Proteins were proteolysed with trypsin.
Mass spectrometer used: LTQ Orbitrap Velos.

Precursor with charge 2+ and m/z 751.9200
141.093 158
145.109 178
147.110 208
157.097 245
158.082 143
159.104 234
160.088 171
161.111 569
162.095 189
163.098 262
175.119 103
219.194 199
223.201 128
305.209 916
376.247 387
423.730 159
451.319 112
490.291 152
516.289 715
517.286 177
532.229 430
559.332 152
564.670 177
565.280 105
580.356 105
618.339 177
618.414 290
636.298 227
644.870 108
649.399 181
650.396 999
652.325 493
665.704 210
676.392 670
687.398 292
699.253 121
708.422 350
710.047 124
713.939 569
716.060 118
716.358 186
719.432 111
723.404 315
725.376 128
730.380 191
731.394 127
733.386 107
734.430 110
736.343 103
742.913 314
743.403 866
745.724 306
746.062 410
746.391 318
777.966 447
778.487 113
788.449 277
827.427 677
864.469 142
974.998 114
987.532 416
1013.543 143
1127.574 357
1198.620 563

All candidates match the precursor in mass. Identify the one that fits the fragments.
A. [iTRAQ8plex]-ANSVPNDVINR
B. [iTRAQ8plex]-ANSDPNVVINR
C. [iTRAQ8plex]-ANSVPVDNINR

Chosen: C ([iTRAQ8plex]-ANSVPVDNINR). Matched fragment ions of the b and y series: 8 for A, 5 for B and 10 for C.

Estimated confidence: 99%
Annotation: y(1) 175.119; cleaved tag 305.209; b(1) 376.247; b(2) 490.291; y(4) 516.289; b(4) 676.392; y(6) 730.380; parent-H2O^2+ 742.913; parent-NH3^2+ 743.403; y(7) 827.427; b(7) 987.532; y(9) 1013.543; y(10) 1127.574